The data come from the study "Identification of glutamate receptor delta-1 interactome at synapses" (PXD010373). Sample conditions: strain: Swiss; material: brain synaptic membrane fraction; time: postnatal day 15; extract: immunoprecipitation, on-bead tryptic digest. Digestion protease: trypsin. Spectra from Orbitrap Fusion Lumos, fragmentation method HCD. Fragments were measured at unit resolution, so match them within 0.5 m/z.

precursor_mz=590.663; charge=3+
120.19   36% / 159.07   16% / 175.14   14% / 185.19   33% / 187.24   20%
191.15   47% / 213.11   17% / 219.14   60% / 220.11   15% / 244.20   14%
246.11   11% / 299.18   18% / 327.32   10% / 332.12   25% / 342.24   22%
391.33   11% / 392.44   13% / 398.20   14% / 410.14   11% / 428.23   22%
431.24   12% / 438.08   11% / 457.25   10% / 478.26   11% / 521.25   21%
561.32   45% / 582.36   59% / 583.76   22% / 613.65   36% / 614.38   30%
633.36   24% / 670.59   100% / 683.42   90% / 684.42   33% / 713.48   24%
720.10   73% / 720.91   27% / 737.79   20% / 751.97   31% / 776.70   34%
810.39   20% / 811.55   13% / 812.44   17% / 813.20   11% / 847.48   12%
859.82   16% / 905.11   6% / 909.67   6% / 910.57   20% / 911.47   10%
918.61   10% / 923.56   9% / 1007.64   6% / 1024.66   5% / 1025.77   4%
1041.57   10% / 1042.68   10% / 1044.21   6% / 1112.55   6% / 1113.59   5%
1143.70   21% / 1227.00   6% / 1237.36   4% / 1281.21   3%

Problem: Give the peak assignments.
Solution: 175.14: y1, 246.11: y2, 683.42: y6, 910.57: y8, 1041.57: y9, 521.25: y9++, 1112.55: y10, 613.65: y11++, 670.59: y12++, 720.10: y13++, 776.70: y14++, 812.44: y15++, 219.14: b2, 332.12: b3, 431.24: b4, 1024.66: y9-NH3, 191.15: a2, 120.19: imm(F), 684.42: y6 M+1, 911.47: y8 M+1, 1113.59: y10 M+1

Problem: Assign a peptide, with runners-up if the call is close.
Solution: FAIVLNAMNLPPDKAR
How sure: 99%

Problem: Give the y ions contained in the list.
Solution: y1, y2, y6, y8, y9, y10, y11, y12, y13, y14 and y15.

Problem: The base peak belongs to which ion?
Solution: At m/z 670.59 the ion is y12++, which denotes the last 12 residues (LNAMNLPPDKAR), charge 2+.

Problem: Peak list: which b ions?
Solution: b2, b3 and b4.

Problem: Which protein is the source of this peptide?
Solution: Formin-like protein 2 (Fmnl2, A2APV2), residues 35 to 50.